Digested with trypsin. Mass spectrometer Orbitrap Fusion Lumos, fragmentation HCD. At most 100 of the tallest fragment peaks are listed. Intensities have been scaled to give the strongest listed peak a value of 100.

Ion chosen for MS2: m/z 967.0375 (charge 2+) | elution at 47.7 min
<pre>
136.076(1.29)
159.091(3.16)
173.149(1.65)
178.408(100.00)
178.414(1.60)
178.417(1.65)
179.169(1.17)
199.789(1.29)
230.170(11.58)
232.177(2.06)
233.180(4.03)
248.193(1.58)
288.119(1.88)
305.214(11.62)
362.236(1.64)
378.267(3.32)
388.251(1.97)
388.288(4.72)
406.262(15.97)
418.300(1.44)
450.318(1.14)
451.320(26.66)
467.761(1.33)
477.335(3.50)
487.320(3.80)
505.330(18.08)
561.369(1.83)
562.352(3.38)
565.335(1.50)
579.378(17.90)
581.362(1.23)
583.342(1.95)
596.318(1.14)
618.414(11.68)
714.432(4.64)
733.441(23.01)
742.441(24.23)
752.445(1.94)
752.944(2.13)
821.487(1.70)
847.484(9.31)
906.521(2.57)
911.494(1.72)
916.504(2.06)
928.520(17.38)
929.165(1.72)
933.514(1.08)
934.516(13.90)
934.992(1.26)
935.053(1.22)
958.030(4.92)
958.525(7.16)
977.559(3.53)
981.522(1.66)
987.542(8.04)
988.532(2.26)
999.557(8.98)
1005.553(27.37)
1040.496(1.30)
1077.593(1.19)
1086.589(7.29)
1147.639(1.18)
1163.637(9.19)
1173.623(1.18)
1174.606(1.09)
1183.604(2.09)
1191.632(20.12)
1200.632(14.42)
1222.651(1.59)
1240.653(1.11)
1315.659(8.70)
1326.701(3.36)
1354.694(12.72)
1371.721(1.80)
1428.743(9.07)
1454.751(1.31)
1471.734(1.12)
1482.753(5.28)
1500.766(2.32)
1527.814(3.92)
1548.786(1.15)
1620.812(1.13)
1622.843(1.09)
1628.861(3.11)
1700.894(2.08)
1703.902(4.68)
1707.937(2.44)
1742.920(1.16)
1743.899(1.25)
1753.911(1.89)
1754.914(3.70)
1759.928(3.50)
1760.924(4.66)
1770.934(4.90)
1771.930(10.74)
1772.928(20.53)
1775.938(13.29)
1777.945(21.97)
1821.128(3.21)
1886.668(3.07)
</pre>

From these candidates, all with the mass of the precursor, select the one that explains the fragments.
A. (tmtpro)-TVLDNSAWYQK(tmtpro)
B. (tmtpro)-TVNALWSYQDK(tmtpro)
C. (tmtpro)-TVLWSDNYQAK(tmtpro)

The answer is A, (tmtpro)-TVLDNSAWYQK(tmtpro).

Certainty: secure
Ions assigned:
- immonium Y, 136.076
- immonium W, 159.091
- intact tag, 305.214
- a1, 378.267
- b1, 406.262
- y1, 451.320
- a2, 477.335
- b2-H2O, 487.320
- b2, 505.330
- y2-H2O, 561.369
- y2-NH3, 562.352
- y2, 579.378
- b3, 618.414
- b4, 733.441
- y3, 742.441
- b5, 847.484
- a6, 906.521
- y4-NH3, 911.494
- b6-H2O, 916.504
- y4, 928.520
- b6, 934.516
- precursor-H2O++, 958.030
- precursor-NH3++, 958.525
- a7, 977.559
- b7-H2O, 987.542
- b7-NH3, 988.532
- y5, 999.557
- b7, 1005.553
- y6, 1086.589
- a8, 1163.637
- b8-H2O, 1173.623
- b8-NH3, 1174.606
- y7-NH3, 1183.604
- b8, 1191.632
- y7, 1200.632
- y8, 1315.659
- a9, 1326.701
- b9, 1354.694
- y9, 1428.743
- a10, 1454.751
- b10, 1482.753
- y10, 1527.814